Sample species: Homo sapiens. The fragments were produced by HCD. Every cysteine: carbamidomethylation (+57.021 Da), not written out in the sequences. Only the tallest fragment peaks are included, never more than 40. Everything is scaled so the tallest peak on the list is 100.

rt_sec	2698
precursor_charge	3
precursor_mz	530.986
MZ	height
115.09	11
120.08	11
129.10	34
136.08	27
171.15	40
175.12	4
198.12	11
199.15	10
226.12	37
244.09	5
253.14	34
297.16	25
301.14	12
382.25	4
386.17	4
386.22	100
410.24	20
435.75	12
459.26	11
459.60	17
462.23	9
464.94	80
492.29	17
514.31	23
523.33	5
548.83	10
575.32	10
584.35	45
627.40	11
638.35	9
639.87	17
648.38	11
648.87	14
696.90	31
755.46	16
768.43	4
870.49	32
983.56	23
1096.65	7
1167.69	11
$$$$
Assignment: VVPQALIDQLKPGGR, secure
Matched intensity: 75%
Bonds covered: 11 of 14
Protein match: Protein-L-isoaspartate(D-aspartate) O-methyltransferase (PCMT1, P22061)
Residues: 164-178
Residues the ladder does not order: P12-G14
Explained peaks: 386.22 = y4, 464.94 = y13+++, 584.35 = y11++, 171.15 = a2, 226.12 = internal PQ, 870.49 = y8, 696.90 = y13++, 297.16 = internal PQA, 514.31 = y5, 983.56 = y9, 410.24 = internal PQAL, 639.87 = y12-NH3++, 492.29 = y9++, 755.46 = y7, 435.75 = y8++, 648.38 = y12++, 198.12 = internal PQ-CO, 1167.69 = y11, 627.40 = y6, 199.15 = b2, 548.83 = y10++, 638.35 = internal PQALID, 1096.65 = y10, 244.09 = internal DQ, 175.12 = y1